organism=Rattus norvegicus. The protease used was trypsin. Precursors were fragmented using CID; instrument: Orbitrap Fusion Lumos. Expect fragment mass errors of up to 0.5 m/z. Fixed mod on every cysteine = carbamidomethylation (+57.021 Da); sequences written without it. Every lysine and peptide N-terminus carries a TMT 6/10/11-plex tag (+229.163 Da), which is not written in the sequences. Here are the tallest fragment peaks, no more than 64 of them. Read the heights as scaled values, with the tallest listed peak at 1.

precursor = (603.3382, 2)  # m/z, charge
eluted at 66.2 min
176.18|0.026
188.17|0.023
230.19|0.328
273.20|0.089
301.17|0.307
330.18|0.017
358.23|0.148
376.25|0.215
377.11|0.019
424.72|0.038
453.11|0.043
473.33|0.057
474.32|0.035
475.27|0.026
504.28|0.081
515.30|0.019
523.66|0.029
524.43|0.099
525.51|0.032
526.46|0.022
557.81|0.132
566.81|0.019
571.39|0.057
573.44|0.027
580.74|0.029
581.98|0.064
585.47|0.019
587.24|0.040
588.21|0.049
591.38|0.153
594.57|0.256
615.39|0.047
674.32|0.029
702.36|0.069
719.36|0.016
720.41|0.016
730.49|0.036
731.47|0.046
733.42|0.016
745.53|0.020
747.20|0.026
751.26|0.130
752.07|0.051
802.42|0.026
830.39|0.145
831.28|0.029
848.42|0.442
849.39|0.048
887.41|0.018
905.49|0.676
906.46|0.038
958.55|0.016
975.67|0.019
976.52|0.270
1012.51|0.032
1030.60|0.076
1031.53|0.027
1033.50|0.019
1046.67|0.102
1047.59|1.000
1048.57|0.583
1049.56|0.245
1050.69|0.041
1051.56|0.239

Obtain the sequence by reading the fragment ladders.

The precursor ion at m/z 603.3382 carries charge 2+, so its neutral mass is 1204.662 Da.

y ladder, starting at 19.018 for water plus a proton, read from the C-terminus:
y1 376.25: +357.23 = K(+229.16)
y2 504.28: +128.03 = Q
y3 591.38: +87.10 = S
y4 751.26: +159.88 = C(+57.02)
y5 848.42: +97.16 = P
y6 905.49: +57.07 = G
From the last y ion up to MH+: 300.18 = A with the terminal +229.16

Series: b; read from: N-terminus; start: a proton (1.007):
b1 301.17: +300.16 = A with the terminal +229.16
b2 358.23: +57.06 = G
b4 615.39: +257.16 = a mass that would fit A + W, or C(+57.02) + P, or E + Q, or R + T
b5 702.36: +86.97 = S
b6 830.39: +128.03 = Q
Between the last b ion and the whole peptide (MH+ - H2O): 357.27 = K(+229.16)

We match the spectrum to AGPCSQK, calculated mass 1204.664 Da.

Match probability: 99%
Ions assigned: 273.20 [a1]; 301.17 [b1]; 330.18 [a2]; 358.23 [b2]; 376.25 [y1]; 377.11 [y1 isotope]; 424.72 [y5^2]; 504.28 [y2]; 573.44 [y3-18]; 591.38 [y3]; 594.57 [precursor-18^2]; 615.39 [b4]; 674.32 [a5]; 702.36 [b5]; 751.26 [y4]; 752.07 [y4 isotope]; 802.42 [a6]; 830.39 [b6]; 831.28 [b6 isotope]; 848.42 [y5]; 849.39 [y5 isotope]; 887.41 [y6-18]; 905.49 [y6]; 906.46 [y6 isotope]